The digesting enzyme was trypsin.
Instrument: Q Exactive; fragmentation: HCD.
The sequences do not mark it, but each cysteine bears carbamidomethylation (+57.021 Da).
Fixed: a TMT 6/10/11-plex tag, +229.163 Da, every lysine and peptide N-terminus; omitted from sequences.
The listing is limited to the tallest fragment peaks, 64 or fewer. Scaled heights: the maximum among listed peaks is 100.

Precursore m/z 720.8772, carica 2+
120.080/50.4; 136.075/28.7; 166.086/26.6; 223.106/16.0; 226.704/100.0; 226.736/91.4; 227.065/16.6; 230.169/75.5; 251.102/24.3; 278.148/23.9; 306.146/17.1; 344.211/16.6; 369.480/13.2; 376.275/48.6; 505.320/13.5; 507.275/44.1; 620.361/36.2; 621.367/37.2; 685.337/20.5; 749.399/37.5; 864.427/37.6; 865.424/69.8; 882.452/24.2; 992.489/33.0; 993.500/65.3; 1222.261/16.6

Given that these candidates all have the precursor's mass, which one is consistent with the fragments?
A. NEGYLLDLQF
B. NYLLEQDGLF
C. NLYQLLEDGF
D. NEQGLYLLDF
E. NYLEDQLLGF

(E)

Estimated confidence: 99%
Fragment annotation: 120.080 (immonium F), 136.075 (immonium Y), 166.086 (y1), 223.106 (y2), 230.169 (tag ion), 344.211 (b1), 507.275 (b2), 620.361 (b3), 749.399 (b4), 864.427 (b5), 992.489 (b6)